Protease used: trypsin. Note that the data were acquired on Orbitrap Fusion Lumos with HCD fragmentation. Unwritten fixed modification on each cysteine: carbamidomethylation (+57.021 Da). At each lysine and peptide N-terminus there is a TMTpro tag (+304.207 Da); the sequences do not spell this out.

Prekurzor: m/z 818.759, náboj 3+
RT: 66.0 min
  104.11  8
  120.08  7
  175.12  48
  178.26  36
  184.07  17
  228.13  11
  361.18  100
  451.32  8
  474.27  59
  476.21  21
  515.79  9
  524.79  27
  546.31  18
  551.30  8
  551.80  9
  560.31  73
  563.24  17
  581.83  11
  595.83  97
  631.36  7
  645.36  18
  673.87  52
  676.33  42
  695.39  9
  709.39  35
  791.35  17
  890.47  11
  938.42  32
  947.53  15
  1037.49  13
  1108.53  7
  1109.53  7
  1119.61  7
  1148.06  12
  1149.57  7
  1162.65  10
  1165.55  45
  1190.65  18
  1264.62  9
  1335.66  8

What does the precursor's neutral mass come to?
The value is 2453.255 Da, the product of (m/z − 1.00728) and 3.

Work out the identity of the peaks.
175.12 y1 | 361.18 y3 | 476.21 y4 | 563.24 y5 | 676.33 y6 | 791.35 y7 | 938.42 y8 | 1037.49 y9 | 1108.53 y10 | 1165.55 y11 | 1264.62 y12 | 1335.66 y13 | 947.53 b7 | 474.27 b7^2 | 524.79 b8^2 | 1119.61 b9 | 560.31 b9^2 | 1190.65 b10 | 595.83 b10^2 | 645.36 b11^2 | 673.87 b12^2 | 709.39 b13^2 | 515.79 b8-H2O^2 | 551.30 b9-H2O^2 | 1162.65 a10 | 228.13 int AVG | 120.08 F immonium | 551.80 b9-H2O^2 M+1 | 1109.53 y10 M+1

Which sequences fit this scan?
RGTGGVDTAAVGAVFDISN[Deamidated]ADR, very strong

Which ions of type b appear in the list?
b7, b8, b9, b10, b11, b12 and b13.

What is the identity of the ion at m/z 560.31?
The identity of the m/z 560.31 peak is b9^2: the first 9 residues (RGTGGVDTA), charge 2+.